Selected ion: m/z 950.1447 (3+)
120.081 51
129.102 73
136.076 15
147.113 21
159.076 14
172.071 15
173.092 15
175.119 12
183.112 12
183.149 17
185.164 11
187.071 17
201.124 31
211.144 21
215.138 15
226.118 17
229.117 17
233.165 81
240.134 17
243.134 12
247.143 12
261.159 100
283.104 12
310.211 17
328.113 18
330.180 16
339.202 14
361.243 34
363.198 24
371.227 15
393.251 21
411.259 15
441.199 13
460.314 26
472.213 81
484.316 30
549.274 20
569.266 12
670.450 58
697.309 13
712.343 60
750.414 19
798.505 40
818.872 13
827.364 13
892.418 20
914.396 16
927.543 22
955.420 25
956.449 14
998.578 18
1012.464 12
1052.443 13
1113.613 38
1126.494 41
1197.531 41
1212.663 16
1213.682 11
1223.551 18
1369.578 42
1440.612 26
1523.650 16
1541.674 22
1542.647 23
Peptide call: DAERPPPETTEEGNLVDAEGAPIVTLK - 99%
Matched intensity: 37% | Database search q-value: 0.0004
What each peak is: 472.213 is b4+, 129.102 is y1-H2O+, 670.450 is y6+, 798.505 is y8+, 1113.613 is y11+, 361.243 is y3+, 460.314 is y4+, 927.543 is y9+, 147.113 is y1+, 892.418 is b8+, 1223.551 is b11+, 998.578 is y10+, 310.211 is int. PIV, 187.071 is b2+, 226.118 is int. GAP, 1523.650 is b14+, 1212.663 is y12+, 411.259 is int. PIVT, 159.076 is a2+, 339.202 is int. GAPI, 818.872 is b15++, 569.266 is b5+

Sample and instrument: Proteolytic enzyme: trypsin. The mass spectrometer was Q Exactive HF.